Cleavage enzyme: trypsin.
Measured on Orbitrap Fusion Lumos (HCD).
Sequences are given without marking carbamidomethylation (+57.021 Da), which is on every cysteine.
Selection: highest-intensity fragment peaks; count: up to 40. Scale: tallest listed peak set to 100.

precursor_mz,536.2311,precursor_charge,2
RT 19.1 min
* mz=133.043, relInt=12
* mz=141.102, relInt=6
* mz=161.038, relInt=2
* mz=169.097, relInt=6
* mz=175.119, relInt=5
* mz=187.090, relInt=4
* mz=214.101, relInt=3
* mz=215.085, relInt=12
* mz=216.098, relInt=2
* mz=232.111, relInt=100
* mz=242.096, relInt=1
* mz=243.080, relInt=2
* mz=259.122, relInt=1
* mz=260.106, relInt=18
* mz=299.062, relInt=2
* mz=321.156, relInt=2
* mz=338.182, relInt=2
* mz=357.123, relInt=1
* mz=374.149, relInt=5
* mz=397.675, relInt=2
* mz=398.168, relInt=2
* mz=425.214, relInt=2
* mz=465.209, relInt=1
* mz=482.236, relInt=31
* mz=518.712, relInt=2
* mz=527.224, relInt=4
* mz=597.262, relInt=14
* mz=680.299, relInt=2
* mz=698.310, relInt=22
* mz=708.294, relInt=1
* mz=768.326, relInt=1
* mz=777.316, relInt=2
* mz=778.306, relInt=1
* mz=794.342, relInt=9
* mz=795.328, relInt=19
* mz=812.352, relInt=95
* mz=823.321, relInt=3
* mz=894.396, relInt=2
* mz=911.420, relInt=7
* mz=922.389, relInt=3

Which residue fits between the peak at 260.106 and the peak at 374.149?
The gap is 114.043, which matches asparagine (N), residue mass 114.043.

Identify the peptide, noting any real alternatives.
1. CVNTDGSYR (prob. 99%)

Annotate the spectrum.
y1 175.12, y2 338.18, y3 425.21, y4 482.24, y5 597.26, y6 698.31, y7 812.35, y8 911.42, b2 260.11, b3 374.15, y2-NH3 321.16, y4-NH3 465.21, y6-H2O 680.30, y7-H2O 794.34, y7-NH3 795.33, y7-H2O++ 397.68, y7-NH3++ 398.17, y8-NH3 894.40, b2-H2O 242.10, b3-NH3 357.12, a1 133.04, a2 232.11, parent-H2O++ 527.22, int NT 216.10

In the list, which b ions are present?
b2 and b3.